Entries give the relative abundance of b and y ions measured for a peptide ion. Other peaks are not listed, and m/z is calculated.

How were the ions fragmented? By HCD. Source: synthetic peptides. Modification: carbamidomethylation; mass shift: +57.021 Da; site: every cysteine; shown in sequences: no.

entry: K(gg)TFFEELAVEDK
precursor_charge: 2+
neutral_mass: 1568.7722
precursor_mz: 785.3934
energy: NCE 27
Mz: [147.113,262.140,344.193,391.182,490.251,491.261,505.253,540.772,561.288,638.330,674.372,767.372,803.415,896.415,932.457,1009.499,1079.526,1080.536,1179.604,1226.594,1308.647,1327.642,1423.674]
ab: [10,27,41,37,28,35,1,2,29,14,18,17,21,10,36,13,53,45,20,100,8,27,5]
ion: ["y1","y2","b2","y3","y4","b3","b7^2","b8^2","y5","b4","y6","b5","y7","b6","y8","b7","y9","b8","b9","y10","b10","y11","b11"]

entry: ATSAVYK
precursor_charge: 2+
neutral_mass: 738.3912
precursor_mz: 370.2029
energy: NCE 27
Mz: [147.113,173.092,260.124,284.160,310.176,334.684,409.245,480.282,567.314,668.361]
ab: [20,29,3,1,51,4,21,16,100,30]
ion: ["y1","b2","b3","y5^2","y2","y6^2","y3","y4","y5","y6"]

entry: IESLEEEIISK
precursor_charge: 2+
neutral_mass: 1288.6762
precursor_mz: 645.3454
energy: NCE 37
Mz: [147.113,234.145,243.134,330.166,347.229,443.250,460.313,572.293,589.356,701.335,718.398,830.378,847.441,960.525,1047.557,1176.599]
ab: [13,51,100,37,44,4,24,4,13,17,16,3,19,5,20,7]
ion: ["y1","y2","b2","b3","y3","b4","y4","b5","y5","b6","y6","b7","y7","y8","y9","y10"]

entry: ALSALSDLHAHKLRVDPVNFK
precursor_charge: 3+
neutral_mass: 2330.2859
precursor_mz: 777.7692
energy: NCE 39
Mz: [147.113,185.128,254.150,272.160,294.181,343.198,408.224,507.293,604.345,676.893,712.412,780.942,837.484,864.481,938.513,974.542,995.055,1074.090,1087.626,1130.632,1215.721,1352.780,1423.817,1560.876]
ab: [63,92,100,68,40,19,48,7,77,7,5,17,10,9,10,12,9,8,15,11,15,25,24,8]
ion: ["y1","b2","y4^2","b3","y2","b4","y3","y4","y5","y11^2","y12^2","y13^2","y14^2","b16^2","y16^2","y8","y17^2","y19^2","y9","y20^2","y10","y11","y12","y13"]

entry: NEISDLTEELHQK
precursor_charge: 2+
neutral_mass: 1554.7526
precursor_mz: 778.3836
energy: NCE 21
Mz: [147.113,244.093,275.171,357.177,412.230,444.209,525.314,559.236,600.299,654.357,656.841,672.320,705.331,721.362,773.368,783.400,884.447,902.410,997.531,1031.453,1112.558,1144.537,1199.590,1281.596,1312.674,1409.654]
ab: [8,90,23,78,30,14,14,17,10,15,77,18,2,14,10,23,49,4,22,7,23,7,100,17,28,5]
ion: ["y1","b2","y2","b3","y3","b4","y4","b5","y10^2","y5","y11^2","b6","b12^2","y12^2","b7","y6","y7","b8","y8","b9","y9","b10","y10","b11","y11","b12"]

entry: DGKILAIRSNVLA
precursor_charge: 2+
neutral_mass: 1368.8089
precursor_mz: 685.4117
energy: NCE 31
Mz: [203.139,301.151,414.235,527.319,534.812,584.346,598.356,599.388,627.898,640.888,659.383,711.440,772.468,843.505,867.541,956.589,1068.616,1069.673]
ab: [11,40,66,28,29,41,11,4,5,18,17,4,24,65,17,100,9,53]
ion: ["y2","b3","b4","b5","b10^2","b11^2","b6","y11^2","y12^2","b12^2","y6","b7","y7","y8","b8","y9","b10","y10"]

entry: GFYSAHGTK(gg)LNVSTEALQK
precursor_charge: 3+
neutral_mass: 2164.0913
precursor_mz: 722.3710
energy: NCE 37
Mz: [147.113,205.097,275.171,368.160,388.255,459.293,588.335,588.793,663.289,689.383,720.310,776.415,821.358,875.483,989.526,1063.496,1176.580,1290.623]
ab: [54,36,54,11,41,34,20,9,42,37,14,100,28,33,26,19,13,9]
ion: ["y1","b2","y2","b3","y3","y4","y5","b10^2","b6","y6","b7","y7","b8","y8","y9","b9","b10","b11"]

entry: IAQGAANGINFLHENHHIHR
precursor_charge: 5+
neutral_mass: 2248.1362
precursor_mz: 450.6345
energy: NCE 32
Mz: [175.119,185.128,281.664,312.178,313.187,350.194,360.513,370.208,398.208,407.215,425.262,441.246,447.230,471.736,485.245,540.266,541.947,562.321,596.808,670.342,699.380,727.363,783.905,812.416,813.423,942.465,1079.524]
ab: [45,17,32,45,32,4,10,42,14,8,46,24,9,15,29,100,4,43,60,34,16,68,3,5,27,28,22]
ion: ["y1","b2","y4^2","y2","b3","y5^2","y8^3","b4","y9^3","y6^2","y3","b5","y10^3","y7^2","y11^3","y8^2","y13^3","y4","y9^2","y10^2","y5","y11^2","y12^2","y13^2","y6","y7","y8"]

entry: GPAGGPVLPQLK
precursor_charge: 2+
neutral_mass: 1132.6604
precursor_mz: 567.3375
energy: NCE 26
Mz: [147.113,155.081,226.119,260.197,283.140,340.162,388.255,397.760,426.271,437.214,454.782,485.308,490.300,536.283,538.827,598.392,649.367,697.461,746.420,794.513,851.535,874.478,908.556,979.594,987.562]
ab: [13,56,51,10,29,56,2,16,4,3,1,100,3,13,37,22,39,5,1,82,42,7,70,46,8]
ion: ["y1","b2","b3","y2","b4","b5","y3","y7^2","y8^2","b6","y9^2","y4","y10^2","b7","y11^2","y5","b8","y6","b9","y7","y8","b10","y9","y10","b11"]

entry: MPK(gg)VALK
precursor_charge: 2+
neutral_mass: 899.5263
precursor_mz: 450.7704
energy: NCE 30
Mz: [147.113,229.101,260.197,331.234,385.250,430.302,471.238,570.307,641.344,672.440,754.428,769.493]
ab: [30,2,8,6,100,11,8,4,9,19,9,78]
ion: ["y1","b2","y2","y3","y6^2","y4","b3","b4","b5","y5","b6","y6"]

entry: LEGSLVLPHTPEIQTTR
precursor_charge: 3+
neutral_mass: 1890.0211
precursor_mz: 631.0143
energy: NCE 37
Mz: [175.119,243.134,276.167,300.155,377.214,387.187,422.730,500.271,505.273,541.783,590.309,618.357,646.852,747.400,844.452,945.500,1082.559,1179.612,1292.696,1391.764]
ab: [6,31,1,5,4,5,2,1,4,10,13,13,2,2,86,36,18,100,14,2]
ion: ["y1","b2","y2","b3","y3","b4","y7^2","b5","y4","y9^2","y10^2","y5","y11^2","y6","y7","y8","y9","y10","y11","y12"]

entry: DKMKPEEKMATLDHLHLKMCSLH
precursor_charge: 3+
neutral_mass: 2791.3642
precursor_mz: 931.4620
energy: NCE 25
Mz: [156.077,375.170,503.265,638.326,884.442,1145.561,1319.155]
ab: [80,20,20,40,40,100,20]
ion: ["y1","b3","b4","y10^2","b15^2","y19^2","b22^2"]

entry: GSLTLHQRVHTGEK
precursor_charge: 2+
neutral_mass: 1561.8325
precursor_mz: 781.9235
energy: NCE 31
Mz: [258.145,333.177,359.193,434.225,546.289,565.315,571.283,602.831,609.336,615.839,644.349,653.355,708.871,709.897,826.453,954.512,992.564,1091.570,1129.623,1204.655,1305.702]
ab: [22,22,22,56,44,11,33,33,22,22,22,33,100,22,22,44,22,56,56,22,11]
ion: ["b3","y3","b4","y4","y9^2","b10^2","y5","y10^2","b6","b11^2","b12^2","y11^2","b13^2","y12^2","y7","y8","b9","y9","b10","y10","y11"]

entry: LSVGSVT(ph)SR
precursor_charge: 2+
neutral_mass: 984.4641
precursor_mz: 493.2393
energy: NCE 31
Mz: [175.119,201.123,262.151,315.136,343.647,357.213,393.181,443.165,542.233,629.265,686.287,785.355,872.387]
ab: [12,58,44,2,2,3,12,4,3,20,100,36,35]
ion: ["y1","b2","y2","y5^2","y6^2","b4","y7^2","y3","y4","y5","y6","y7","y8"]